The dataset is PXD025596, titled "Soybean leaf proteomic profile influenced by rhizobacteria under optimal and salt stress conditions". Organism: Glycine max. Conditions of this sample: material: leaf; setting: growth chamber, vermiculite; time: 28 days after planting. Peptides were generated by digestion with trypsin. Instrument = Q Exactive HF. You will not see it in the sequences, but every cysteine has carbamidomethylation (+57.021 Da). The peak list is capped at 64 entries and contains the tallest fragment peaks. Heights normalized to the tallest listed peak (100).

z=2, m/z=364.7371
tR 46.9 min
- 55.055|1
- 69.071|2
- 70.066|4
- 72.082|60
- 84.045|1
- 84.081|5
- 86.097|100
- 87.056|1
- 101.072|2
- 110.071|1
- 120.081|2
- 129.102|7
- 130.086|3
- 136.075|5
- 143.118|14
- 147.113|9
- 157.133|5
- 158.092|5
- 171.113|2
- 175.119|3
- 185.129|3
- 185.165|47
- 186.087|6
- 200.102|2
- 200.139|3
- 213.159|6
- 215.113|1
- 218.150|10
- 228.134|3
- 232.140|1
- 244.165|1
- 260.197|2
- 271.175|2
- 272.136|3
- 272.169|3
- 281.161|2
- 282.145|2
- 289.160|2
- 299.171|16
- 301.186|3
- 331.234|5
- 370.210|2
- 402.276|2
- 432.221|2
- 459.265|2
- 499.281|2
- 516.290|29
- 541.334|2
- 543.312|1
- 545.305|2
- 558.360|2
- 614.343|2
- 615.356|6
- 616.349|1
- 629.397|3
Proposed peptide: VINALAK
How sure: 80%
Could also be: AVQAVLK (10%)
Precursor neutral mass: 727.460 Da
Matched peaks for the first candidate:
- 55.055|1 = unassigned
- 69.071|2 = unassigned
- 70.066|4 = unassigned
- 72.082|60 = immonium V
- 84.045|1 = unassigned
- 84.081|5 = immonium K-NH3
- 86.097|100 = immonium L/I
- 87.056|1 = immonium N
- 101.072|2 = unassigned
- 110.071|1 = unassigned
- 120.081|2 = unassigned
- 129.102|7 = y1-H2O
- 130.086|3 = y1-NH3
- 136.075|5 = unassigned
- 143.118|14 = unassigned
- 147.113|9 = y1
- 157.133|5 = int. AL-CO
- 158.092|5 = int. NA-CO
- 171.113|2 = unassigned
- 175.119|3 = unassigned
- 185.129|3 = int. AL
- 185.165|47 = a2
- 186.087|6 = int. NA
- 200.102|2 = unassigned
- 200.139|3 = y2-H2O
- 213.159|6 = b2
- 215.113|1 = unassigned
- 218.150|10 = y2
- 228.134|3 = int. IN
- 232.140|1 = unassigned
- 244.165|1 = unassigned
- 260.197|2 = unassigned
- 271.175|2 = unassigned
- 272.136|3 = unassigned
- 272.169|3 = unassigned
- 281.161|2 = unassigned
- 282.145|2 = unassigned
- 289.160|2 = unassigned
- 299.171|16 = int. INA
- 301.186|3 = unassigned
- 331.234|5 = y3
- 370.210|2 = int. NALA
- 402.276|2 = unassigned
- 432.221|2 = unassigned
- 459.265|2 = unassigned
- 499.281|2 = unassigned
- 516.290|29 = unassigned
- 541.334|2 = unassigned
- 543.312|1 = unassigned
- 545.305|2 = unassigned
- 558.360|2 = unassigned
- 614.343|2 = unassigned
- 615.356|6 = unassigned
- 616.349|1 = unassigned
- 629.397|3 = y6
Probable second peptide in the scan: IVGGLGGR [z=2] - 175.12 = y1, 232.14 = y2, 289.16 = y3, 459.27 = y5, 516.29 = y6, 615.36 = y7